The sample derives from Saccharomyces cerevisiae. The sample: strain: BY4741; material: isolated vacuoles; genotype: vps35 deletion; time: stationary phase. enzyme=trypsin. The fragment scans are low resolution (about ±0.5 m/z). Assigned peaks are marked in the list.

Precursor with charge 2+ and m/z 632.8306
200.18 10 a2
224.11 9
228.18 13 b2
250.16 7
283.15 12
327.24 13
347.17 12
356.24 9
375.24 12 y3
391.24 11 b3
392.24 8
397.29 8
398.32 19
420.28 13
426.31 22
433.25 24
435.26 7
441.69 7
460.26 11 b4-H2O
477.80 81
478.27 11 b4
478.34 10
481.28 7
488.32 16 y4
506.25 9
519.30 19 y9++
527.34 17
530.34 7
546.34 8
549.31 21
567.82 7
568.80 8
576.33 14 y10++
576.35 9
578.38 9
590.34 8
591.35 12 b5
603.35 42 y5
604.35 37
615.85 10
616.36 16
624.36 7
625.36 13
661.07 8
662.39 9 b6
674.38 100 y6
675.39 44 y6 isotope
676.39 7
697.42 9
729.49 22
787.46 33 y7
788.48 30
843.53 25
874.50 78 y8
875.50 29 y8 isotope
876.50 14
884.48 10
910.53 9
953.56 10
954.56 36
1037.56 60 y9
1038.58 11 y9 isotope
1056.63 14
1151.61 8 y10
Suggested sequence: INYSLADLEAR
How sure: secure, 99%
Other possibilities: none found
Modified residues: none; Theoretical neutral mass: 1263.6459 Da; Error: +0.6 ppm; Matched intensity: 46%; Bonds covered: 8 of 10; From protein: Vacuolar protein sorting-associated protein 71 (VPS71, Q03433); Protein's organism: Saccharomyces cerevisiae; Order taken from the database: E9-R11